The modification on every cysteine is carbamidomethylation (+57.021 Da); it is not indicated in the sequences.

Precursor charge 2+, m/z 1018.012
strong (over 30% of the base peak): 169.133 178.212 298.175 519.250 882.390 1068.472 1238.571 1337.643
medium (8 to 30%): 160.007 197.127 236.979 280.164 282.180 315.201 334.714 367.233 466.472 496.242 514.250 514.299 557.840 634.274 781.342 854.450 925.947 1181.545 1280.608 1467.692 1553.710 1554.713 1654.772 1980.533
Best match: ALPVTSEVGLWTFDGTEGR
Confidence: 0.99
Could also be: n/a
PTMs: none | Monoisotopic mass: 2034.0058 Da | Observed mass: 2034.009 Da | Order taken from the database: A1-L2, S6-E7, G15-R19
Peak assignments: y5 (519.250), y6 (634.274), y7 (781.342), y8 (882.390), y9 (1068.472), y10 (1181.545), y11 (1238.571), y12 (1337.643), y14 (1553.710), y15 (1654.772), y17(2+) (925.947), b3 (282.180), b9 (854.450), internal PV-28 (169.133), internal PV (197.127), internal PVT-18 (280.164), internal PVT (298.175), internal PVTSE (514.250), y14 13C (1554.713)

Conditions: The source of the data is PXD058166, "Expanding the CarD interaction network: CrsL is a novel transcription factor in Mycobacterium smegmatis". The sample was obtained from Mycolicibacterium smegmatis. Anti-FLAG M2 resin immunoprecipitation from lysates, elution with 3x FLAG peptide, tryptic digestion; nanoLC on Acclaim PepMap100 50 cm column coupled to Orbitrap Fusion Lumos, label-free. Digest: trypsin. The mass spectrometer used was Orbitrap Fusion Lumos, with HCD as the fragmentation method.